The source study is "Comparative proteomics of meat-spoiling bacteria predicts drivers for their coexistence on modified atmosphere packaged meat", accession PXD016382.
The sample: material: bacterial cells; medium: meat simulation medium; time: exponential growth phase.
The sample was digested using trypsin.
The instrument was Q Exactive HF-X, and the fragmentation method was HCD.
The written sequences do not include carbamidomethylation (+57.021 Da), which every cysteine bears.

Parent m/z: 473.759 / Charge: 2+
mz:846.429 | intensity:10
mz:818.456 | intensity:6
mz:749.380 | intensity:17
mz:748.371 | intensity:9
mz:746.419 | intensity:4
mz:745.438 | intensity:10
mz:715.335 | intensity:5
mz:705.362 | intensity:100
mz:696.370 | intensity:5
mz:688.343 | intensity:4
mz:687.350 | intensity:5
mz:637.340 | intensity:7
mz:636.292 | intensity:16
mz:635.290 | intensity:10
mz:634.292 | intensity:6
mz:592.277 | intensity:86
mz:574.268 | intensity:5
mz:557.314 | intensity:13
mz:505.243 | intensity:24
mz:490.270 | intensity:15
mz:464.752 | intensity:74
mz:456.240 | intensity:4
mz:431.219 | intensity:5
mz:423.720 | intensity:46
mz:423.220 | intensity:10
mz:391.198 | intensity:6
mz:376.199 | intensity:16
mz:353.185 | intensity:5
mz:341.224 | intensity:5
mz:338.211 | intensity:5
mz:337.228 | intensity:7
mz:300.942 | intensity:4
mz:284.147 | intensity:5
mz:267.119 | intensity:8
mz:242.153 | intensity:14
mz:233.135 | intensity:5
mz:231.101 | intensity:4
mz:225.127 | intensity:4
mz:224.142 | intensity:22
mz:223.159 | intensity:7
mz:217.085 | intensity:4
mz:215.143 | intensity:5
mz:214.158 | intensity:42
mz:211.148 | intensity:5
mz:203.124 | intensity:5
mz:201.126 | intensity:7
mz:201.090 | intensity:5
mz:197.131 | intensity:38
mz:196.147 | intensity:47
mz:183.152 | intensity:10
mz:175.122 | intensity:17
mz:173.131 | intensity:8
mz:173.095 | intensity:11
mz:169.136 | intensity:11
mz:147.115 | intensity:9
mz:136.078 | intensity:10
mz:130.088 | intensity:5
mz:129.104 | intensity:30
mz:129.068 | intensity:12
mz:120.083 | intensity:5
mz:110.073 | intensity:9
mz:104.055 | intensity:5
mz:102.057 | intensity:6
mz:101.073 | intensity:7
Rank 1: QILSENSR
Est. probability: 99%
Could also be: n/a
PTMs: none; Molecular formula: C38H67N13O15; Matched intensity: 50%; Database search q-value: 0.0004; Protein's organism: Brochothrix thermosphacta; Measured neutral mass: 945.503 Da
Interpreted peaks:
  101.073 a1
  102.057 immonium E
  173.131 int. LS-28
  175.122 y1
  201.126 int. LS
  214.158 a2
  217.085 int. SE
  224.142 b2-18
  225.127 b2-17
  242.153 b2
  337.228 b3-18
  338.211 b3-17
  353.185 y6^2
  376.199 y3
  464.752 precursor-18^2
  505.243 y4
  574.268 y5-18
  592.277 y5
  687.350 y6-18
  705.362 y6